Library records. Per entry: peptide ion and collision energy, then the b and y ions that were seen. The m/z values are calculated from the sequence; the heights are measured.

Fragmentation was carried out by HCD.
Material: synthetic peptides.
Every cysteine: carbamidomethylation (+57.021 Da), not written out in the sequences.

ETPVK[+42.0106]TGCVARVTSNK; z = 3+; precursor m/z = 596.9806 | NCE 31
147.113	12	y1+
231.098	14	b2+
261.156	5	y2+
348.188	2	y3+
449.235	2	y4+
517.774	2	y9++
546.285	31	y10++
596.809	81	y11++
681.862	100	y12++
731.396	33	y13++
775.442	7	y7+
779.922	93	y14++
1091.563	7	y10+
1192.610	10	y11+

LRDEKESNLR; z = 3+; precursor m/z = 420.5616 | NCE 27
175.119	20	y1+
270.192	11	b2+
288.203	16	y2+
321.682	15	b5++
373.711	17	y6++
385.219	83	b3+
386.203	49	b6++
402.246	18	y3+
438.233	30	y7++
489.278	100	y4+
514.262	42	b4+
618.321	72	y5+
642.357	28	b5+

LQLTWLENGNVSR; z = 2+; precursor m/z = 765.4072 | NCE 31
175.119	16	y1+
242.150	100	b2+
262.151	9	y2+
355.234	14	b3+
361.219	3	y3+
456.282	6	b4+
475.262	3	y4+
532.284	13	y5+
646.327	30	y6+
775.369	55	y7+
888.453	66	y8+
1074.533	65	y9+
1175.580	67	y10+
1288.664	56	y11+

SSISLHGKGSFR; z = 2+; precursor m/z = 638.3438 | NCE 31
175.071	8	b2+
175.119	34	y1+
288.155	15	b3+
375.187	20	b4+
394.712	48	y7++
434.238	5	b9++
451.254	18	y8++
466.241	21	y4+
494.770	43	y9++
551.312	28	y10++
594.336	14	y5+
594.828	9	y11++
625.330	10	b6+
651.357	100	y6+
788.416	96	y7+
810.447	7	b8+
901.500	26	y8+
988.532	45	y9+